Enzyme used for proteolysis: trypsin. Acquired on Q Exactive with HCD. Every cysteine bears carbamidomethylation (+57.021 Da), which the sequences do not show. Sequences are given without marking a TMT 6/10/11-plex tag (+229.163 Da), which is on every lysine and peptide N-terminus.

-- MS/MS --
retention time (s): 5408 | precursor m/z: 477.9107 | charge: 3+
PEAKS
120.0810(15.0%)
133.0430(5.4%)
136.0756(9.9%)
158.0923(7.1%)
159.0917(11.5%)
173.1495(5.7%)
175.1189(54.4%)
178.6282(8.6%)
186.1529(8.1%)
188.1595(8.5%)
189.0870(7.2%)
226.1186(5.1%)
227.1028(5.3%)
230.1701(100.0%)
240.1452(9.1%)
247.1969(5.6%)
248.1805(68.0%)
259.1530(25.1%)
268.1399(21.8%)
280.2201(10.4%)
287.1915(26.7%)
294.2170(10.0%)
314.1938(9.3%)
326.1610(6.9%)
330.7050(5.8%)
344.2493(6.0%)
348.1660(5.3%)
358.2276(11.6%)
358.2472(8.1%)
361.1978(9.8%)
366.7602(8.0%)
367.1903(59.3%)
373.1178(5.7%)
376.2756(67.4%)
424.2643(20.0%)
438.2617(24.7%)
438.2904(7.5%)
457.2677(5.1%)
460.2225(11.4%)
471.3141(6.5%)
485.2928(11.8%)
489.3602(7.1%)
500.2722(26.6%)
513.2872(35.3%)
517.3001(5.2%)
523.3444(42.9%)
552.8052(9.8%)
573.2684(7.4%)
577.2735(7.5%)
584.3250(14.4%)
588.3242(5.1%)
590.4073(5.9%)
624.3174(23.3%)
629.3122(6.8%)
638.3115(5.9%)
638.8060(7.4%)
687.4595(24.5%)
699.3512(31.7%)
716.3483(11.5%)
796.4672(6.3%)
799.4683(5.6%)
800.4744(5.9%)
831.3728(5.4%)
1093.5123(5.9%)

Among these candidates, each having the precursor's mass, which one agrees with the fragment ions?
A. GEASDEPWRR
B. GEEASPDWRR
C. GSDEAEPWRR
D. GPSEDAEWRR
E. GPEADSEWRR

Option E. Matched b and y ion counts: 6 for A, 6 for B, 6 for C, 6 for D and 11 for E.

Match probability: 99%
Annotation: [(175.1189, "y1"), (517.3001, "y3"), (259.1530, "y3(2+)"), (367.1903, "y5(2+)"), (460.2225, "y7(2+)"), (573.2684, "y9(2+)"), (287.1915, "b1"), (513.2872, "b3"), (584.3250, "b4"), (699.3512, "b5"), (629.3122, "b9(2+)"), (158.0923, "y1-NH3"), (314.1938, "y2-NH3"), (500.2722, "y3-NH3"), (716.3483, "y5-NH3"), (831.3728, "y6-NH3"), (485.2928, "a3"), (159.0917, "W immonium"), (230.1701, "whole tag")]